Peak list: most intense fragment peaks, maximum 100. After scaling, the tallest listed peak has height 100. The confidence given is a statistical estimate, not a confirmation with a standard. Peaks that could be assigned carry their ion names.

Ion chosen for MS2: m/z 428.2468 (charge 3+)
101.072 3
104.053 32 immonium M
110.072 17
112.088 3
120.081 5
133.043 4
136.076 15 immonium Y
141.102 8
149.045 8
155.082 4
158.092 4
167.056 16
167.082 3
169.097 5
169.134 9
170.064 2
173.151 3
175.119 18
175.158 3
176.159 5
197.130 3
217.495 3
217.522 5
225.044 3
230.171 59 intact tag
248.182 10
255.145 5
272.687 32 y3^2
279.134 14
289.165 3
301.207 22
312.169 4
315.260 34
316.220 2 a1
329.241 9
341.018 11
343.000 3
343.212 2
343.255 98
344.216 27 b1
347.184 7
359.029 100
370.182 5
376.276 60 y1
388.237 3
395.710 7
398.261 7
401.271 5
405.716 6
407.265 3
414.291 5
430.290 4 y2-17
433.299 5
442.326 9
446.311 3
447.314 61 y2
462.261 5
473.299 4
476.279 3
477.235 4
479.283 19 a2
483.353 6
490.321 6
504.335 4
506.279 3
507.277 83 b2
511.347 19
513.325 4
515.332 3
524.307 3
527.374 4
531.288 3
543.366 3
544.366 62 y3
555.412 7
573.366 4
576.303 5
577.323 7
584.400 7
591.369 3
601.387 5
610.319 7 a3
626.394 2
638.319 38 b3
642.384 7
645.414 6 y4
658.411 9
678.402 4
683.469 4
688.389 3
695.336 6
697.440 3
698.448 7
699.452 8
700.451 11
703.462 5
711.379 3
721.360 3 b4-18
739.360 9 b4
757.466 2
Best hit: (tmt)-NYMTPAK(tmt)
Posterior probability: 99%
Mods: a TMT 6/10/11-plex tag on the N-terminus and a TMT 6/10/11-plex tag on K7
Molecular formula: C52[13C]8H97N11[15N]2O15S
Intensity explained: 43%
Cleavages seen: 6 of 6
Protein's organism: Rattus norvegicus
Stretches of unproven order: none

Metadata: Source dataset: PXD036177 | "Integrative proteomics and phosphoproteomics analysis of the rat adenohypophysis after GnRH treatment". Organism(s): Rattus norvegicus. Recorded for this sample: material: adenohypophysis; multiplexed conditions: negative control and GnRH (gonadorelin) treated. Proteolysis: trypsin. Fragmentation: HCD; instrument: Q Exactive HF.